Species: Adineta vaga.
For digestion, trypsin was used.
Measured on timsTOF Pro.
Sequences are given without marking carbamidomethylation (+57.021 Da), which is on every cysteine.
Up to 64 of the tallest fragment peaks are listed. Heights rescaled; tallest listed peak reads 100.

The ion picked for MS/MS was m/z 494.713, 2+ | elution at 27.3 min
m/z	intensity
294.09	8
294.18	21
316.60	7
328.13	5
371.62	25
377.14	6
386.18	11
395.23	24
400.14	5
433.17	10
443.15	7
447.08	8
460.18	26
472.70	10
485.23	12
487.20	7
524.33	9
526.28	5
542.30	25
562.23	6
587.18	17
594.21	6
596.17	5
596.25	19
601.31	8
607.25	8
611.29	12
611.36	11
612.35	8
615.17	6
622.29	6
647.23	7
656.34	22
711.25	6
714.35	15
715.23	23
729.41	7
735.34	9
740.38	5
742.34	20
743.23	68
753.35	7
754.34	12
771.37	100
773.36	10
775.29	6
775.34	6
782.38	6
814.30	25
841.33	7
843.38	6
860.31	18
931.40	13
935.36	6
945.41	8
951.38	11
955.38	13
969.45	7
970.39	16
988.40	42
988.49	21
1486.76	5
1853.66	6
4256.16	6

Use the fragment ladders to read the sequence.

Given a precursor m/z of 494.713 and a charge of 2+, the neutral mass equals 987.411 Da.

y ions, from the C-terminus, starting at water plus a proton (19.018):
y2 294.18: +275.16 = possibly F + K
y3 395.23: +101.05 = T
y4 542.30: +147.07 = F
y5 656.34: +114.04 = N
y6 771.37: +115.03 = D
y7 931.40: +160.03 = C(+57.02)
Subtracting the last y ion from MH+: 57.02 = G

Reading, N- to C-terminus: GCDNFT(275.16 Da) (unresolved stretches are given as masses).

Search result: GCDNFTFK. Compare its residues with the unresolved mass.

275.16 Da is FK, whose residues add up to 275.163.
The peptide's calculated mass is 987.412 Da.

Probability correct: 99%
Ion assignments: 294.18 y2, 395.23 y3, 542.30 y4, 656.34 y5, 753.35 y6-H2O, 754.34 y6-NH3, 771.37 y6, 931.40 y7